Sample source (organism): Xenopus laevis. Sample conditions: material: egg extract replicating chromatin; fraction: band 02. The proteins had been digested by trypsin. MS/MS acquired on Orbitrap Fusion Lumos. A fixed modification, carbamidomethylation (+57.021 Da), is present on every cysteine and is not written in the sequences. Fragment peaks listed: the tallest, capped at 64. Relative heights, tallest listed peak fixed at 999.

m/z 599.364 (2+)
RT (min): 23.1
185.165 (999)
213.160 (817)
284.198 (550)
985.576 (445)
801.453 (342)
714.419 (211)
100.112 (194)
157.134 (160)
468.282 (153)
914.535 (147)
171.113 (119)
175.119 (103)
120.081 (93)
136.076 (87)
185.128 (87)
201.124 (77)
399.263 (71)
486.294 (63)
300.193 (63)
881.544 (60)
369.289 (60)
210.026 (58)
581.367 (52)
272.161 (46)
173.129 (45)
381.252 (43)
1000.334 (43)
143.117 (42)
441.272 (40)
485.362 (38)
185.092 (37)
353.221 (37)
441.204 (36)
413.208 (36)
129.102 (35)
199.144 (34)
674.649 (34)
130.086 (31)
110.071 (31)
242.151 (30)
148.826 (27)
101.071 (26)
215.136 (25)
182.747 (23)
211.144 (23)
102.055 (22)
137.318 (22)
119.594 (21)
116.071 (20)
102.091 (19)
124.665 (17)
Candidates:
#1 IVAISPTVLER, almost certain, 99%
Elemental formula: C54H96N14O16
Theoretical neutral mass: 1196.7129 Da
Bond coverage: 6 of 10
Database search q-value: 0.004
Fragment annotation: 185.165 a2; 213.160 b2; 284.198 b3; 985.576 y9; 801.453 y7; 714.419 y6; 157.134 internal-AI-CO; 914.535 y8; 171.113 internal-VA; 175.119 y1; 185.128 internal-AI; 201.124 internal-IS; 581.367 b6; 272.161 internal-AIS; 173.129 internal-IS-CO; 143.117 internal-VA-CO; 185.092 internal-SP; 102.055 immonium E